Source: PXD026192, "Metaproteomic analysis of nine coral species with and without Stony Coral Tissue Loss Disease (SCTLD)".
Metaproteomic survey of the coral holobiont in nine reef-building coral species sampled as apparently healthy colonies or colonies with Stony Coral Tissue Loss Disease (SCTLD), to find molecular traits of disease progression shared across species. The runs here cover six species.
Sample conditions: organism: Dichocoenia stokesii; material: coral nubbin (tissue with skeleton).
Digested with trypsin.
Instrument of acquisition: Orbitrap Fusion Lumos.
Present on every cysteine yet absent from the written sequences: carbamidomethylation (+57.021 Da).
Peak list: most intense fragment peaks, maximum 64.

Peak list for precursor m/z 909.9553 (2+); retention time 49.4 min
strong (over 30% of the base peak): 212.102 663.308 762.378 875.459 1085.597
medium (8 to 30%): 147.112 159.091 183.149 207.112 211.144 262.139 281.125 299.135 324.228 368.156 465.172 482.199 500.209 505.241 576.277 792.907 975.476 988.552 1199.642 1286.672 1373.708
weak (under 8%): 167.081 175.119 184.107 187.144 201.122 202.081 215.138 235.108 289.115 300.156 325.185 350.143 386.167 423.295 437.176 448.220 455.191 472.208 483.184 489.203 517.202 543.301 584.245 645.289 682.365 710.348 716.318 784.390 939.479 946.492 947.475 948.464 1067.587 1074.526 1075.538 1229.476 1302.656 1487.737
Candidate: FSPNSSNPIIVSAGWDK [very strong]
Chemical formula: C82H123N21O26
Monoisotopic mass: 1817.8948 Da
Precursor mass error: +0.7 ppm
Stretches of unproven order: F1-S2
Matched peaks: 147.112 y1, 159.091 immonium W, 183.149 internal-PI-28, 184.107 internal-PN-28, 202.081 internal-NS, 207.112 a2, 211.144 internal-PI, 212.102 internal-PN, 235.108 b2, 262.139 y2, 281.125 internal-SPN-18, 289.115 internal-NSS, 299.135 internal-SPN, 324.228 internal-PII, 325.185 internal-NPI, 386.167 internal-SPNS, 423.295 internal-PIIV, 448.220 y3, 500.209 internal-PNSSN, 505.241 y4, 543.301 y10(2+), 576.277 y5, 663.308 y6, 762.378 y7, 784.390 y15-17(2+), 792.907 y15(2+), 875.459 y8, 988.552 y9, 1067.587 y10-18, 1085.597 y10, 1199.642 y11, 1286.672 y12, 1373.708 y13, 1487.737 y14